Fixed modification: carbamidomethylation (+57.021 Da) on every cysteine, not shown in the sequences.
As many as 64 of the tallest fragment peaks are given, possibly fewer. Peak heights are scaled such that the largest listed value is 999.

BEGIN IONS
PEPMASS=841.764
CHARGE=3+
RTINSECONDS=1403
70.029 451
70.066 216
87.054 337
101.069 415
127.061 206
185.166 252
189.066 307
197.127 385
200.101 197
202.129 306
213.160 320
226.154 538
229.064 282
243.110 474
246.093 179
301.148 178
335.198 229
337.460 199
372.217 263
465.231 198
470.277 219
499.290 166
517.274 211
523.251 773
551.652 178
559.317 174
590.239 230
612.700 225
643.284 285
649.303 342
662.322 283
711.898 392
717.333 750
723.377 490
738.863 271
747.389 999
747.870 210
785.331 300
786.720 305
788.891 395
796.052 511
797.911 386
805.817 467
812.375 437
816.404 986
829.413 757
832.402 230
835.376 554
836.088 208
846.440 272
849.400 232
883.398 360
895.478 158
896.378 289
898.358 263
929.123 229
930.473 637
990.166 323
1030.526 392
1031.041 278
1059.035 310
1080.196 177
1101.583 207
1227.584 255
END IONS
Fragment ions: y(3) +PQK (372.217), y(6) +GCQ (717.333), y(7) +V (816.404), y(9) +TI (1030.526), y(10) +A (1101.583), b(2) +MG (189.066), b(8) (849.400), b(12)²⁺ (662.322), b(14)²⁺ +VA (747.389), b(15)²⁺ +T (797.911), y(5)-NH3 (643.284), b(14)-NH3²⁺ (738.863), b(15)-H2O²⁺ (788.891), b(17)-NH3²⁺ (895.478), precursor-NH3³⁺ (836.088), Imm-P (70.066)
ID: MGFAGQTRPIYTVATIVGCQPQK 90%
Mods: only the fixed ones; Chemical formula: C111H179N31O32S2; Intensity explained: 29%; Bond coverage: 9 of 22; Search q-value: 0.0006; Protein match: Actin like 9 (A0A3Q2HAZ2); Neutral mass: 2522.270 Da; Order not fixed by the main ion series: M1-G2, F3-R8, P9-T12, G18-Q20, P21-K23

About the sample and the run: Taxon: Equus caballus. Enzyme: trypsin. Ion dissociation was performed by CID.